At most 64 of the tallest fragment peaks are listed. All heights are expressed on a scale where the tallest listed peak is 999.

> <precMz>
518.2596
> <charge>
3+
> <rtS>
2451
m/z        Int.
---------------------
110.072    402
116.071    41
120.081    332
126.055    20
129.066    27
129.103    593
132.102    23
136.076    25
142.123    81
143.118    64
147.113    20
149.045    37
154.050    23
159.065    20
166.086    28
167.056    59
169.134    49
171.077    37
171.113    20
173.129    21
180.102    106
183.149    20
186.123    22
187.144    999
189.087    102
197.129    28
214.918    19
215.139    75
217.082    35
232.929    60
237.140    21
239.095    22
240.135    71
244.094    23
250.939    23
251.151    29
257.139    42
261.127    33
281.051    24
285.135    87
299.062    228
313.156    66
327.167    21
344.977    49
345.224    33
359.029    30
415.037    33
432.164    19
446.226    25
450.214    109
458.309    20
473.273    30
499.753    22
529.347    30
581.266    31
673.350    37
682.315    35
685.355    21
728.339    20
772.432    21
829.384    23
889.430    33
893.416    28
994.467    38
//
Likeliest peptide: TISEKTSDQIHFF
Confidence: confident, 99%
Chemical formula: C70H105N17O23 | Calculated mass: 1551.7569 Da | Cleavages seen: 6 of 12 | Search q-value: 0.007 | Measured neutral mass: 1551.757 Da | Residues the ladder does not order: T1-I2, S3-K5, S7-I10
Annotated peaks: 166.086 [y1+], 313.156 [y2+], 450.214 [y3+], 893.416 [y7+], 994.467 [y8+], 215.139 [b2+], 197.129 [b2-H2O+], 187.144 [a2+], 171.077 [internal TS-H2O], 189.087 [internal TS], 217.082 [internal SE], 244.094 [internal DQ], 251.151 [internal IH], 257.139 [internal HF-CO], 285.135 [internal HF], 446.226 [internal SEKT], 110.072 [immonium H], 120.081 [immonium F]

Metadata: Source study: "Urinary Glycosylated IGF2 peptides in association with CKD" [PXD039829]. Material from Homo sapiens was analysed. Sample conditions: material: urine; method: CE-MS/MS, Orbitrap Velos, positive mode, HCD. Protease treatment was omitted before the peptides were measured.